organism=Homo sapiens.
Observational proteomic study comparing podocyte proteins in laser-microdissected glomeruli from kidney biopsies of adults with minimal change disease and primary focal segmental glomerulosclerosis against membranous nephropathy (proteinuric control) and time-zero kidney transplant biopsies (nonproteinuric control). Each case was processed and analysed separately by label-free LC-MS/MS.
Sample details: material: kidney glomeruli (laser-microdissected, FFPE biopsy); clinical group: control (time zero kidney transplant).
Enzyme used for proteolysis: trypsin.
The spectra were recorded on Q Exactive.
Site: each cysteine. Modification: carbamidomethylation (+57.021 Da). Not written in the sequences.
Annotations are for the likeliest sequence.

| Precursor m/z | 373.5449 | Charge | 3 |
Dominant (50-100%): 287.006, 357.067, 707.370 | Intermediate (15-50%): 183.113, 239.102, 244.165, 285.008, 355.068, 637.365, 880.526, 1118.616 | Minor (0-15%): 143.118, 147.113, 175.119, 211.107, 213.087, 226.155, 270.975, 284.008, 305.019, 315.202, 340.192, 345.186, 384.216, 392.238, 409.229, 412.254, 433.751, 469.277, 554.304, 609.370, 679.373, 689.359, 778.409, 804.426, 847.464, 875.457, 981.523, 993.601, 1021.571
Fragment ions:
147.113: y1
226.155: y2-H2O
244.165: y2
315.202: y3
345.186: b7-H2O++
412.254: y4
679.373: a7
689.359: b7-H2O
707.370: b7
804.426: b8
847.464: a9
875.457: b9
1118.616: prec
Peptide call: (+26)-PEPAKSAPAPK
Certainty: 85%
Close rivals: something unlisted [15%]
PTMs: an acetaldehyde adduct on the N-terminus
Calculated monoisotopic mass: 1117.6132 Da
Mass error: -0.3 ppm
Intensity explained: 31%
Bonds covered: 4 of 10
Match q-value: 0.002
Precursor neutral mass: 1117.613 Da
Order not fixed by the main ion series: P1-A7